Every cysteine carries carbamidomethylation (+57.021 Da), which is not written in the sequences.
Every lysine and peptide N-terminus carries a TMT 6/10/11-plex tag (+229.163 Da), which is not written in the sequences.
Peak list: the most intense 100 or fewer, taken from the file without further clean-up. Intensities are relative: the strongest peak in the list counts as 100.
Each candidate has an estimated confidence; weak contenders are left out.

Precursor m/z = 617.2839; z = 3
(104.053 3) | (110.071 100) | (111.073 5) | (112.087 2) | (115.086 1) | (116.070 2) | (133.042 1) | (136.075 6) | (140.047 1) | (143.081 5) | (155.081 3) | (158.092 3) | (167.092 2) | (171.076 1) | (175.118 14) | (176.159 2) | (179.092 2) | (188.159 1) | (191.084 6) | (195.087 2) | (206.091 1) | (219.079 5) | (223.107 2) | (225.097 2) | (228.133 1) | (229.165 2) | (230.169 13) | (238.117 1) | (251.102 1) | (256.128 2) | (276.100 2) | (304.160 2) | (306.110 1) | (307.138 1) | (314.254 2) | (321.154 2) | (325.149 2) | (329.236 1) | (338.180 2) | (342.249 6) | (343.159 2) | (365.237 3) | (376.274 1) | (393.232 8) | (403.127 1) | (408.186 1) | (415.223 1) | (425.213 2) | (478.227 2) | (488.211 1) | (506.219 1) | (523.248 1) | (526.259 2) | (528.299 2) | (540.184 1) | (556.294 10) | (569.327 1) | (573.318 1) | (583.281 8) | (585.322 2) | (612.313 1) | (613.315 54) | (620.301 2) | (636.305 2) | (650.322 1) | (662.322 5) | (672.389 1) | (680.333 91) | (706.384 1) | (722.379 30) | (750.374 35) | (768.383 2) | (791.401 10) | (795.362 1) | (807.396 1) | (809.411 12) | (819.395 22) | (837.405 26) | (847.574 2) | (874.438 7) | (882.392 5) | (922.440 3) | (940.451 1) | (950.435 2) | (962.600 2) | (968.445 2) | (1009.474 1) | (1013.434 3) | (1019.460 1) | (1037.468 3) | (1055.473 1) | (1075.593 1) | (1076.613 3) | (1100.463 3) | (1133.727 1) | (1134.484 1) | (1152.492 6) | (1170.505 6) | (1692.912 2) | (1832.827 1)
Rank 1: YYGHSMSDPGTSYR 99%
PTMs: only the fixed ones
Molecular formula: C78[13C]4H117N20[15N]O26S
Monoisotopic mass: 1848.8304 Da
Cleavages seen: 13 of 13
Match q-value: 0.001
Protein match: Pyruvate dehydrogenase E1 component subunit alpha (NEMVEDRAFT_v1g233533, A7SRY1)
Residues: 292-305
Neutral mass: 1848.830 Da
Identified fragments:
175.118  y1
338.180  y2
425.213  y3
526.259  y4
583.281  y5
680.333  y6
795.362  y7
882.392  y8
1013.434  y9
1100.463  y10
393.232  b1
556.294  b2
613.315  b3
750.374  b4
837.405  b5
968.445  b6
1055.473  b7
1170.505  b8
158.092  y1-NH3
321.154  y2-NH3
408.186  y3-NH3
662.322  y6-H2O
819.395  b5-H2O
950.435  b6-H2O
1037.468  b7-H2O
1152.492  b8-H2O
365.237  a1
528.299  a2
585.322  a3
722.379  a4
809.411  a5
940.451  a6
155.081  int. PG
167.092  int. GH-CO
191.084  int. SM-CO
195.087  int. GH
219.079  int. SM
223.107  int. SY-CO
225.097  int. HS
238.117  int. PGT-H2O
251.102  int. SY
256.128  int. PGT
306.110  int. SMS
343.159  int. PGTS
506.219  int. PGTSY
104.053  M immonium
110.071  H immonium
112.087  R-NH3 immonium
136.075  Y immonium
230.169  intact tag
111.073  H immonium isotope

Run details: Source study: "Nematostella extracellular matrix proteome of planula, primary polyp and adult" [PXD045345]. Organism: Nematostella vectensis. Sample details: material: decellularized mesoglea (extracellular matrix). The protease used was trypsin. Mass spectrometer: Q Exactive.